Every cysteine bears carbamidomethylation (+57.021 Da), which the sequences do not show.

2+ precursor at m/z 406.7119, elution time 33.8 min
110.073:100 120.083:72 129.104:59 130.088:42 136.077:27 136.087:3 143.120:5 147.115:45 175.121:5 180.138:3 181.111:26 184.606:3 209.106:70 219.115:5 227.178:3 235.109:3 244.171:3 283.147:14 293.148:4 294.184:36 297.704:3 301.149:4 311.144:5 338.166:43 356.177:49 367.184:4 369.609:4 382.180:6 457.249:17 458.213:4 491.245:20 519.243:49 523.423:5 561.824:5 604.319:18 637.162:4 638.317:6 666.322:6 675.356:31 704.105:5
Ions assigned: imm. H 110.073, imm. F 120.083, y1-H2O+ 129.104, y1-NH3+ 130.088, imm. Y 136.077, y1+ 147.115, a2+ 181.111, b2+ 209.106, int. AF 219.115, int. FY-CO 283.147, y2+ 294.184, int. FY 311.144, b3-H2O+ 338.166, b3+ 356.177, int. AFY 382.180, y3+ 457.249, int. FYF 458.213, a4+ 491.245, b4+ 519.243, y4+ 604.319, y5+ 675.356
Proposed peptide: HAFYFK 0.98
Elemental formula: C42H53N9O8; Matched intensity: 90%; Protein match: N-alpha-acetyltransferase 16, NatA auxiliary subunit (NAA16, Q6N069); Protein positions: 551-556; Organism: Homo sapiens; Residues the ladder does not order: none

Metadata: Sample from Homo sapiens. Digestion of the proteins employed trypsin. The technique used to fragment the peptides was HCD.